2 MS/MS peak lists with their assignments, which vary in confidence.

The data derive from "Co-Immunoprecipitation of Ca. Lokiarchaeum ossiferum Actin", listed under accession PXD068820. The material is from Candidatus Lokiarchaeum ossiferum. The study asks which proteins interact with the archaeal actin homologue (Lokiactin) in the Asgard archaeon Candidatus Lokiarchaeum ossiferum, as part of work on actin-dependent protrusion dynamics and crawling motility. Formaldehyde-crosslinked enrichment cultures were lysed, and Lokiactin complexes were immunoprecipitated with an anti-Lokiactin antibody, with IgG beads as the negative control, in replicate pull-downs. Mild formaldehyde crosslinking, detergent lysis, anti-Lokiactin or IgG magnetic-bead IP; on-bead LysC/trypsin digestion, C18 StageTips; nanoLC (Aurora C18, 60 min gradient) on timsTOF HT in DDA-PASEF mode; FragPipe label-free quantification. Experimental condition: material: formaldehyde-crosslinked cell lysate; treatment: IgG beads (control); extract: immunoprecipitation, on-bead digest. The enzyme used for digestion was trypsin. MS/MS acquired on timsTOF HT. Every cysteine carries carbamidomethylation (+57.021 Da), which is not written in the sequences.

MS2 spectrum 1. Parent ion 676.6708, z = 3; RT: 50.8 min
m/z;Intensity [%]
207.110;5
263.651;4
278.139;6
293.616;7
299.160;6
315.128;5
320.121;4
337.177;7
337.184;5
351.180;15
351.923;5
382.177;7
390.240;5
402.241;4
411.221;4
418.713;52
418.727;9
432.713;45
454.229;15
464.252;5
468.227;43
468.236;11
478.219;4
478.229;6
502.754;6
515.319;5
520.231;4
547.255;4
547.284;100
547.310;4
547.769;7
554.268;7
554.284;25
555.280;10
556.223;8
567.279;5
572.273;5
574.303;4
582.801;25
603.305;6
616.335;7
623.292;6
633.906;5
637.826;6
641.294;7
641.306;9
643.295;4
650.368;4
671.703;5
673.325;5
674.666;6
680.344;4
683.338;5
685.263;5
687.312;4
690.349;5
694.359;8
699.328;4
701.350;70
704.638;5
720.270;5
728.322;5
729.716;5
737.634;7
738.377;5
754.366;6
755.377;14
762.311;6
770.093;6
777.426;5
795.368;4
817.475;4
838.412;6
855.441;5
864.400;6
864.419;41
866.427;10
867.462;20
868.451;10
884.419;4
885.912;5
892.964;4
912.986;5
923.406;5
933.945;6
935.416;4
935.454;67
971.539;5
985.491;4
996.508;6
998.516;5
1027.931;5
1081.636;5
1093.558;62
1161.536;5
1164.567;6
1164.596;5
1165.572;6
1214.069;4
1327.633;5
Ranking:
#1 RHPYFYAPELLYYAN[Ammonia-loss]K | 0.70
Ions assigned: b5^2 = 351.180 | internal-FYA = 382.177 | internal-LLY = 390.240 | internal-APEL = 411.221 | b6^2 = 432.713 | b7^2 = 468.227 | y4 = 478.229 | y9^2 = 547.284 | b4 = 554.284 | b9-18^2 = 572.273 | y10^2 = 582.801 | internal-PELLY = 616.335 | b10^2 = 637.826 | y5 = 641.294 | b5-18 = 683.338 | b11^2 = 694.359 | b5 = 701.350 | y6 = 754.366 | b6 = 864.419 | y7 = 867.462 | b14-17^2 = 884.419 | b7 = 935.454 | y8 = 996.508 | y9 = 1093.558 | b9 = 1161.536 | y10 = 1164.596 | y11 = 1327.633

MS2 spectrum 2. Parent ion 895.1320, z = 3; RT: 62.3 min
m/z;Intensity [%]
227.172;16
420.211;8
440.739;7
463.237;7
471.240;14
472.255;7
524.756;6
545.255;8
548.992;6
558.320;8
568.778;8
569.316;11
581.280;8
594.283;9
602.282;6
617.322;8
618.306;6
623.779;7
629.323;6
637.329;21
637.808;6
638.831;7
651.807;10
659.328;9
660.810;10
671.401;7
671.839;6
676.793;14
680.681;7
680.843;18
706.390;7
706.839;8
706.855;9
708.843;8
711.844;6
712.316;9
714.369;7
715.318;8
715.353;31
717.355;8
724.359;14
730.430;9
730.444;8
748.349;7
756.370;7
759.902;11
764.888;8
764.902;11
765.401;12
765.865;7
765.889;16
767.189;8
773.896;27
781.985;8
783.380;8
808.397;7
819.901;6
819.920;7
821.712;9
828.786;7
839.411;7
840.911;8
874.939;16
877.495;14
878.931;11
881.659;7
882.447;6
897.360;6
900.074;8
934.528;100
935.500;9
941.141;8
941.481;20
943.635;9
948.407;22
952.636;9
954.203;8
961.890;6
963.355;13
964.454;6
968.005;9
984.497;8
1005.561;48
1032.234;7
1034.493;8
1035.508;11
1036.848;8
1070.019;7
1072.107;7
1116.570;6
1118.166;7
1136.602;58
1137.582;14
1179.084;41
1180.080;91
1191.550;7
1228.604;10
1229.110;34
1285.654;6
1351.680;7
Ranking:
#1 IIVPDSAHGTNPASSVMAGFDIIEIK selected as M+1 | 0.90
Molecular formula: C119H192N30O38S
Matched intensity: 39%
Bonds covered: 11 of 25
From protein: glycine dehydrogenase (aminomethyl-transferring) (NEF87_002433, A0ABY6HRK8)
Organism: Candidatus Lokiarchaeum
Ions assigned: b2 = 227.172 | b13^2 = 637.329 | b14-18^2 = 671.839 | b14^2 = 680.843 | b15-18^2 = 715.353 | b15^2 = 724.359 | y6 = 730.430 | b16-18^2 = 764.888 | b16^2 = 773.896 | b17^2 = 839.411 | b18^2 = 874.939 | y7 = 877.495 | y8 = 934.528 | y9 = 1005.561 | b21^2 = 1034.493 | y10 = 1136.602 | y23^2 = 1179.084 | y24^2 = 1228.604 | y24^2 iso1 = 1229.110